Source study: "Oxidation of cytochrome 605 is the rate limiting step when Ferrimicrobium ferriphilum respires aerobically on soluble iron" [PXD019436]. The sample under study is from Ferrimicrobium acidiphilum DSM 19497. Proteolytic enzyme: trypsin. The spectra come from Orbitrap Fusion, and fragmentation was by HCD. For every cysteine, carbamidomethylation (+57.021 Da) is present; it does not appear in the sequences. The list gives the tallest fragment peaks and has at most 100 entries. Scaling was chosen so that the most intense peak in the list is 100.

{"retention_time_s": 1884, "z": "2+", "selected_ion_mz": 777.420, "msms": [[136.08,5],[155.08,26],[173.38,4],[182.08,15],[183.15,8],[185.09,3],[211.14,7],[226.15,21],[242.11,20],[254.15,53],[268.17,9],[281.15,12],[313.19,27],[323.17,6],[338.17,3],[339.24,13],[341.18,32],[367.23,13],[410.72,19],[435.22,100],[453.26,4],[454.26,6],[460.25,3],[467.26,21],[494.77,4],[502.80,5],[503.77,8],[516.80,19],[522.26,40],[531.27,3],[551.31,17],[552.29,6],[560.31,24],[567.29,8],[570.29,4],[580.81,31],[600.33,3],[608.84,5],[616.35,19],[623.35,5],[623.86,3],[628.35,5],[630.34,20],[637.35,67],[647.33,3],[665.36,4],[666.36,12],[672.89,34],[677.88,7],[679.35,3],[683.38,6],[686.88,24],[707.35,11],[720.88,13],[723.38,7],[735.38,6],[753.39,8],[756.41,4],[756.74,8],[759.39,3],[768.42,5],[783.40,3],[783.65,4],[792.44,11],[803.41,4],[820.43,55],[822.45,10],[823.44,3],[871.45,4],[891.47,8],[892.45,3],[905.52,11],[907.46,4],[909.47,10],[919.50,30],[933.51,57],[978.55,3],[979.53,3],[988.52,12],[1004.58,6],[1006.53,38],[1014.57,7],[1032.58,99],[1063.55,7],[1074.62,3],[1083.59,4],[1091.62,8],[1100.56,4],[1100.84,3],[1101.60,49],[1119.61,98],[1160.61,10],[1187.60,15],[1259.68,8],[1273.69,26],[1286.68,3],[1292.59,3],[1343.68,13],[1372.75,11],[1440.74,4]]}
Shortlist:
1. LPGVSTQHIVSPGVY (99%)
Formula: C71H112N18O21 | Explained intensity: 70% | Bond coverage: 13 of 14 | Measured neutral mass: 1552.825 Da
Ions assigned: 136.08 (imm. Y) | 155.08 (int(PG)) | 182.08 (y1) | 183.15 (a2) | 185.09 (int(SP)) | 211.14 (b2) | 242.11 (int(SPG)) | 254.15 (int(PGV)) | 268.17 (b3) | 281.15 (y2) | 338.17 (y3) | 339.24 (a4) | 341.18 (int(PGVS)) | 367.23 (b4) | 410.72 (b8++) | 435.22 (y4) | 454.26 (b5) | 467.26 (b9++) | 516.80 (b10++) | 522.26 (y5) | 551.31 (b11-H2O++) | 560.31 (b11++) | 608.84 (b12++) | 628.35 (b13-H2O++) | 637.35 (b13++) | 665.36 (b7-H2O) | 677.88 (b14-H2O++) | 683.38 (b7) | 686.88 (b14++) | 720.88 (y14++) | 768.42 (p-H2O++) | 792.44 (a8) | 803.41 (b8-NH3) | 820.43 (b8) | 905.52 (a9) | 933.51 (b9) | 1014.57 (b10-H2O) | 1032.58 (b10) | 1091.62 (a11) | 1101.60 (b11-H2O) | 1119.61 (b11) | 1187.60 (y11) | 1273.69 (b13) | 1286.68 (y12) | 1343.68 (y13) | 1372.75 (b14) | 1440.74 (y14)